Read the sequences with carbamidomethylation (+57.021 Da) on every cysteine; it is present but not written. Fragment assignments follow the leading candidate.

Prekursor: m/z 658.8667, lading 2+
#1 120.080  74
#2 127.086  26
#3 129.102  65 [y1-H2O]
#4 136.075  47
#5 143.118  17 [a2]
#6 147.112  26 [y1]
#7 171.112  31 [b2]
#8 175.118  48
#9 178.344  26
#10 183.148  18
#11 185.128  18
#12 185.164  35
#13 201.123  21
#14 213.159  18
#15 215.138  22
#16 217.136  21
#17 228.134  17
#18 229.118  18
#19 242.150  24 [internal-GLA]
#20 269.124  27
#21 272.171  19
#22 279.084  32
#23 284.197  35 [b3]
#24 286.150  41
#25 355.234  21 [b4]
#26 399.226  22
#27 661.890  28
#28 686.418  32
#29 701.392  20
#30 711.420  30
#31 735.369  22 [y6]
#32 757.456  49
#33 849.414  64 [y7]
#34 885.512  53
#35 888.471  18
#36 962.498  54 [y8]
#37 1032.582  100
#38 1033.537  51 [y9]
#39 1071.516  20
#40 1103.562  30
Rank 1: LGLALNCDLSLK (very strong, 99%)
Modifications: only the fixed ones
Chemical formula: C57H101N15O18S
Calculated mass: 1315.7170 Da
Cleavages seen: 6 of 11
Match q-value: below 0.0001
Taxon: Arabidopsis thaliana
Precursor neutral mass: 1315.719 Da

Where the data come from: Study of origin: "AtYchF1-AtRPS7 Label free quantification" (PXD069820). The analysed material came from Arabidopsis thaliana. Experimental condition: material: whole seedlings; time: 11 days old. Digestion of the proteins employed trypsin. These are HCD spectra acquired on Orbitrap Fusion Lumos.